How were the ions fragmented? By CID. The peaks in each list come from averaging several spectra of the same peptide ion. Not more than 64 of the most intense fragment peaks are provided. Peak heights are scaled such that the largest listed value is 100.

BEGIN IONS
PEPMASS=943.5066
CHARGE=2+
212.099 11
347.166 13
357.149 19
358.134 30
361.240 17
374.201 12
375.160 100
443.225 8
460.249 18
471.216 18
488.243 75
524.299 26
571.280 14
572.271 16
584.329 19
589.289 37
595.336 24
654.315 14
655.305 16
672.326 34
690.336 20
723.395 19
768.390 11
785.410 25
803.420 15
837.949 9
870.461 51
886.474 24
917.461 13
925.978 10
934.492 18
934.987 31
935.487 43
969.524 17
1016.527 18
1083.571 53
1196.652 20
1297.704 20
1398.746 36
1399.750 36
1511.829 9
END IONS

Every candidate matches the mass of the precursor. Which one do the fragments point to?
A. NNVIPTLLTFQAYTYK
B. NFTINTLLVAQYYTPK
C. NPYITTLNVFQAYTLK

C fits best. b and y ions matched: 2 for A, 3 for B and 21 for C.

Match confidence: high, 99%
Ion assignments: 361.240 (y3), 524.299 (y4), 595.336 (y5), 723.395 (y6), 870.461 (y7), 969.524 (y8), 1083.571 (y9), 1196.652 (y10), 1297.704 (y11), 1398.746 (y12), 1511.829 (y13), 837.949 (y14++), 886.474 (y15++), 212.099 (b2), 375.160 (b3), 488.243 (b4), 589.289 (b5), 690.336 (b6), 803.420 (b7), 917.461 (b8), 1016.527 (b9), 357.149 (b3-H2O), 358.134 (b3-NH3), 471.216 (b4-NH3), 571.280 (b5-H2O), 672.326 (b6-H2O), 785.410 (b7-H2O), 347.166 (a3), 460.249 (a4), 934.492 (p-H2O++), 934.987 (p-NH3++), 374.201 (internal-PYI), 935.487 (p-NH3++ iso1), 1399.750 (y12 iso1)